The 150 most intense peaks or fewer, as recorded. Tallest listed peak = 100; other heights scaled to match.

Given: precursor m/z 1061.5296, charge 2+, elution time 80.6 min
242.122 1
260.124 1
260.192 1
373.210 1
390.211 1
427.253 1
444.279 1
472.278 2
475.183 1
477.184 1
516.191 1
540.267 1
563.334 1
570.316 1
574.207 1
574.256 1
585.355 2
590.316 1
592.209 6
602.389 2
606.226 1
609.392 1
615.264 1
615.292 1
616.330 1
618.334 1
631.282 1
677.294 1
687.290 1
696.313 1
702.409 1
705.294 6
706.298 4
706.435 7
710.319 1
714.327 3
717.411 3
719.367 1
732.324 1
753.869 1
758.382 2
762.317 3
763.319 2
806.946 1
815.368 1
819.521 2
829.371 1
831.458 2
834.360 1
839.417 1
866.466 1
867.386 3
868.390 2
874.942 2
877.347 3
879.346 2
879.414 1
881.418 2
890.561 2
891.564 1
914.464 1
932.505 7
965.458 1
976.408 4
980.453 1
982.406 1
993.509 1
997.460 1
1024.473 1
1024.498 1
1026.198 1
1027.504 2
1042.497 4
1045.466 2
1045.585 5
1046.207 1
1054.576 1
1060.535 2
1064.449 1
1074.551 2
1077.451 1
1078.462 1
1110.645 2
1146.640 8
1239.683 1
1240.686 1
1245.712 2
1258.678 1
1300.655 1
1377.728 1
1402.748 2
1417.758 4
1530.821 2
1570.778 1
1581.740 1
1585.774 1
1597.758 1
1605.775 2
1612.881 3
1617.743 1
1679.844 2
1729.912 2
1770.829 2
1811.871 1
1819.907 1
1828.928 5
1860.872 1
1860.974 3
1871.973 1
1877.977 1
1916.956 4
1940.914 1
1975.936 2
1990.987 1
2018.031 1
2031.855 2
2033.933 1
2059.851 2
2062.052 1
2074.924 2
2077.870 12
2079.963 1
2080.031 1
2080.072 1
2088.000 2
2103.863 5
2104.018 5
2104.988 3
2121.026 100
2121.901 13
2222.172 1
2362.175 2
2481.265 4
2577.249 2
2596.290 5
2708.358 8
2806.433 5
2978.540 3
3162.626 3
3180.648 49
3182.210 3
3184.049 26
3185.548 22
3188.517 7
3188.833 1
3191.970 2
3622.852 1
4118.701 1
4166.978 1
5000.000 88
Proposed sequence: MMVDDIGDVTITNDGATILK (confidence 90%)
Calculated monoisotopic mass: 2121.0334 Da | Precursor error: +5.3 ppm | Matched intensity: 12%
Marked peaks: 260.192 = y2, 477.184 = b4, 574.207 = b5-H2O, 585.355 = y6-NH3, 592.209 = b5, 602.389 = y6, 687.290 = b6-H2O, 705.294 = b6, 706.298 = b6 isotope, 717.411 = y7, 762.317 = b7, 763.319 = b7 isotope, 831.458 = y8, 877.347 = b8, 932.505 = y9, 976.408 = b9, 1045.585 = y10, 1077.451 = b10, 1078.462 = b10 isotope, 1146.640 = y11, 1245.712 = y12, 1417.758 = y14, 1530.821 = y15, 1975.936 = b19, 1990.987 = y19
Apparently also in the isolation window: TTGIVLDSGDGVTHDVPIYEGYALPHAILR/3 at m/z 1060.55, with 260.124 = b3, 373.210 = b4, 472.278 = b5, 706.435 = y6, 819.521 = y7, 890.561 = y8, 1110.645 = y10, 1239.683 = y11, 1402.748 = y12, 1612.881 = y14, 2708.358 = y25

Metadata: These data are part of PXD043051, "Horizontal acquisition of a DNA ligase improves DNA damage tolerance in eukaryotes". Sample species: Adineta vaga. The sample: material: whole animal soluble protein extract. The enzyme used for digestion was trypsin. The mass spectrometer used for acquisition was timsTOF Pro.